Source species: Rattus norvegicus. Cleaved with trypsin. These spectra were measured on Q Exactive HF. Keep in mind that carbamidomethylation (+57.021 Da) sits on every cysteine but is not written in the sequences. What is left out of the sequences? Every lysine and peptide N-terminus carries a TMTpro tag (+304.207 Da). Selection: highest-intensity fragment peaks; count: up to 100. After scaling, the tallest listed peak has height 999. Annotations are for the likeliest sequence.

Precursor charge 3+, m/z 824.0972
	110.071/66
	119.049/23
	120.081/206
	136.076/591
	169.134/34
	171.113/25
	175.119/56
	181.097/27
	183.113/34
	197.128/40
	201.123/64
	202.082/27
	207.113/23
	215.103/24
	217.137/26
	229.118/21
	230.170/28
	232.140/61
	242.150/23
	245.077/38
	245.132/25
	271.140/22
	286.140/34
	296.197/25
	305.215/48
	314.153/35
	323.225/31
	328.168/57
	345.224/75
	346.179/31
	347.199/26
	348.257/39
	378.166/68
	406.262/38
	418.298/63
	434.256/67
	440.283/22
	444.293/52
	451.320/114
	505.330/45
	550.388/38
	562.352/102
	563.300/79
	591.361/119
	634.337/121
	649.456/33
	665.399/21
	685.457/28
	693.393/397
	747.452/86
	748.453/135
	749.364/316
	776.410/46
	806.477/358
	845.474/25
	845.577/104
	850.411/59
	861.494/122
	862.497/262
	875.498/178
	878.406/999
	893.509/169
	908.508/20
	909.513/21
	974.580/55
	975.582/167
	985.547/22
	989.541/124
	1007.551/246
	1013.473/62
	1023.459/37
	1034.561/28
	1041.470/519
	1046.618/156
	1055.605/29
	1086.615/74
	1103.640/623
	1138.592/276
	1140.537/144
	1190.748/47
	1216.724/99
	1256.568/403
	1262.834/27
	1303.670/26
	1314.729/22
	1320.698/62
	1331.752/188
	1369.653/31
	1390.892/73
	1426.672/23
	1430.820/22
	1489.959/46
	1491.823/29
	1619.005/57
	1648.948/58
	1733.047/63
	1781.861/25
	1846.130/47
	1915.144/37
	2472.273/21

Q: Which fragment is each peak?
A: 175.119 [y1], 232.140 [y2], 345.224 [y3], 444.293 [y4], 591.361 [y5], 747.452 [y7], 861.494 [y8], 974.580 [y9], 434.256 [b1], 563.300 [b2], 634.337 [b3], 749.364 [b4], 878.406 [b5], 1041.470 [b6], 1140.537 [b7], 1023.459 [b6-H2O], 406.262 [a1], 850.411 [a5], 1013.473 [a6], 242.150 [int(IGA)], 271.140 [int(NGV)], 286.140 [int(DIG)], 378.166 [int(YVD)], 120.081 [Imm-F], 136.076 [Imm-Y], 305.215 [whole tag]

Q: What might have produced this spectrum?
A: EEADEYVDIGALNGVFVLGR
Est. probability: 0.99

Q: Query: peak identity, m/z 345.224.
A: m/z 345.224 = y3; the last 3 residues (LGR), charge 1+.

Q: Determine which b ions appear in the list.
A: b1, b2, b3, b4, b5, b6 and b7.

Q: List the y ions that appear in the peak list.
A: y1, y2, y3, y4, y5, y7, y8 and y9.